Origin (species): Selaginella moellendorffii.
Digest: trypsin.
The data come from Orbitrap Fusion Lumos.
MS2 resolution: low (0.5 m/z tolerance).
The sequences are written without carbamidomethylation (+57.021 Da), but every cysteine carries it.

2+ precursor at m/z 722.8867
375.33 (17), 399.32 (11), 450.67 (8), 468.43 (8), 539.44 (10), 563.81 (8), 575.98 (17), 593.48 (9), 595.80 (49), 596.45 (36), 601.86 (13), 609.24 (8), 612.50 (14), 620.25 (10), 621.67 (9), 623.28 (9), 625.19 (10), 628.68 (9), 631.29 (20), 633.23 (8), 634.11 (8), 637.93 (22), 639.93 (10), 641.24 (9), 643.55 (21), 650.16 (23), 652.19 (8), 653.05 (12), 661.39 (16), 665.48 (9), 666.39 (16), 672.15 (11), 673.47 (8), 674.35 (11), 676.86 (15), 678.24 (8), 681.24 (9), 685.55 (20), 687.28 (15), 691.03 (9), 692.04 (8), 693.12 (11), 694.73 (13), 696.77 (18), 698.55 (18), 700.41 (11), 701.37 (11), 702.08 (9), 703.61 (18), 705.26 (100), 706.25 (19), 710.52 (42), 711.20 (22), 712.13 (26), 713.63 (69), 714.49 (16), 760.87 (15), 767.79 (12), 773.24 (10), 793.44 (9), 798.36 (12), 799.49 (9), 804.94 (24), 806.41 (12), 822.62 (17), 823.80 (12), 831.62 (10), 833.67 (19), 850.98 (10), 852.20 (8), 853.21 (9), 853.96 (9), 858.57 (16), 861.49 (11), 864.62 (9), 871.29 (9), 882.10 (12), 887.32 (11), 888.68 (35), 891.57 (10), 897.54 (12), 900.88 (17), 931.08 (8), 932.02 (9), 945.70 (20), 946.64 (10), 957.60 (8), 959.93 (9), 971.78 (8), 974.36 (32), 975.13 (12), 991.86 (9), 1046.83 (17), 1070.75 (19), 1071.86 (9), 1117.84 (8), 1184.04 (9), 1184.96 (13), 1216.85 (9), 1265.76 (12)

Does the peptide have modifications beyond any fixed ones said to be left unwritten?
Yep: acetylation on the N-terminus.

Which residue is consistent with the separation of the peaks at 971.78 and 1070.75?
Gap: 98.97 | Match: valine (V) | Residue mass: 99.07

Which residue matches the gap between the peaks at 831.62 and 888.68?
A difference of 57.06 is observed; it matches glycine (G), residue mass 57.02.

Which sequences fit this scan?
[+42.0106]-ATIASAGASQAVLDK - 99%

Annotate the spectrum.
713.63 (prec-H2O++) | 596.45 (b7-H2O) | 888.68 (y9) | 685.55 (b8) | 1070.75 (b12) | 1046.83 (y11) | 375.33 (y3) | 399.32 (b4) | 831.62 (y8) | 539.44 (b6-H2O) | 1071.86 (b12 isotope) | 1117.84 (y12) | 468.43 (b5-H2O) | 673.47 (y6) | 971.78 (b11)

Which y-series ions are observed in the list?
y3, y6, y8, y9, y11 and y12.

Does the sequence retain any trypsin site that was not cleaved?
No site was missed.